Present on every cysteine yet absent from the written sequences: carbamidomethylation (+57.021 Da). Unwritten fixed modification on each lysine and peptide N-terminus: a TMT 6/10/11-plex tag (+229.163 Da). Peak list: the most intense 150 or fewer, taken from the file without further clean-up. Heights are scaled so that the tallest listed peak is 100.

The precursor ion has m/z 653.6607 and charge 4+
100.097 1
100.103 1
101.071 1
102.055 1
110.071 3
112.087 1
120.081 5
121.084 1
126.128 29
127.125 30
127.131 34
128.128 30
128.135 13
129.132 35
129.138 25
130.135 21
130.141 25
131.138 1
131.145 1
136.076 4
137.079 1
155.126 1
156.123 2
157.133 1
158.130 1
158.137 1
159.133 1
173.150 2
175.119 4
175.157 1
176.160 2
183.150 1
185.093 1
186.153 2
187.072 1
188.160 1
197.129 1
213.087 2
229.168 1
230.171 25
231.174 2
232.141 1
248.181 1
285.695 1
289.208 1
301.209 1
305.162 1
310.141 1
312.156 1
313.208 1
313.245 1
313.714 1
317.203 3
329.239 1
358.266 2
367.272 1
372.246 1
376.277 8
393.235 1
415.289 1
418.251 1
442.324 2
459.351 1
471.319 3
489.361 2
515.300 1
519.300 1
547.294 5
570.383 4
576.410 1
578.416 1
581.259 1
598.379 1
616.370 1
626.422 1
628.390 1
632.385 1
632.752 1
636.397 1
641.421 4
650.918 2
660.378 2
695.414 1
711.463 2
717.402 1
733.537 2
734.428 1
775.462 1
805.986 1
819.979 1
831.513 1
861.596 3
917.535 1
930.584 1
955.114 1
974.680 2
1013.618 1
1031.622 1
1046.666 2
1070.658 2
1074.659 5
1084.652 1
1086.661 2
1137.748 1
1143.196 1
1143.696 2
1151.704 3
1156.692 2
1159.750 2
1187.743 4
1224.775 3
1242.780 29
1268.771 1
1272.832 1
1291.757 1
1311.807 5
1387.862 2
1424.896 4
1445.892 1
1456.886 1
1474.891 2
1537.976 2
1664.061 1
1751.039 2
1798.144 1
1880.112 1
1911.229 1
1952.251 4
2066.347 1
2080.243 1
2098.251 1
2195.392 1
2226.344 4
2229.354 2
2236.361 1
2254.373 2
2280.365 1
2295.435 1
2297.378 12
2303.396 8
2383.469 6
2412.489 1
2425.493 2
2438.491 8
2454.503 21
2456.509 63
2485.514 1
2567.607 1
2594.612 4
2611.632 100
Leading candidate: STEIGKLLSSYLQKK, probability 99%
Formula: C108[13C]16H211N23[15N]4O32
Precursor error: +0.2 ppm
Bonds covered: 14 of 14
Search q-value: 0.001
Protein match: Thymidylate kinase (DTYMK, P23919)
Species: Homo sapiens
Neutral mass: 2610.614 Da
Stretches of unproven order: none
Identified fragments:
376.28  y1
733.54  y2
367.27  y2 2+
861.60  y3
974.68  y4
1137.75  y5
1224.78  y6
1311.81  y7
1424.90  y8
1537.98  y9
1952.25  y11
2295.44  y14
317.20  b1
418.25  b2
547.29  b3
660.38  b4
717.40  b5
1074.66  b6
1187.74  b7
650.92  b8 2+
1387.86  b9
1474.89  b10
1751.04  b12
2236.36  b14
358.27  y1-H2O
1456.89  b10-H2O
289.21  a1
519.30  a3
632.39  a4
1046.67  a6
1159.75  a7
2611.63  parent
101.07  imm. Q
102.06  imm. E
136.08  imm. Y
230.17  cleaved tag
126.13  reporter
127.13  reporter
127.13  reporter
128.13  reporter
128.14  reporter
129.13  reporter
129.14  reporter
130.14  reporter
130.14  reporter
131.14  reporter
131.15  reporter
137.08  imm. Y isotope
231.17  cleaved tag isotope

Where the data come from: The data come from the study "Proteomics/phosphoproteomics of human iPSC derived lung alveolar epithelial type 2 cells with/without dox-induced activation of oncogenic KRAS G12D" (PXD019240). Sample from Homo sapiens. The sample: strain: iPSC line with NKX2-1 GFP and SFTPC tdTomato reporters; material: iPSC-derived alveolar epithelial type 2 cells; genotype: doxycycline-inducible KRAS G12D in AAVS1; extract: whole proteome; tmt mix: doxycycline vs vehicle. The proteins were cleaved with trypsin. Acquisition was done on Q Exactive HF-X. The software merged each recognised isotope cluster into one peak at charge 1.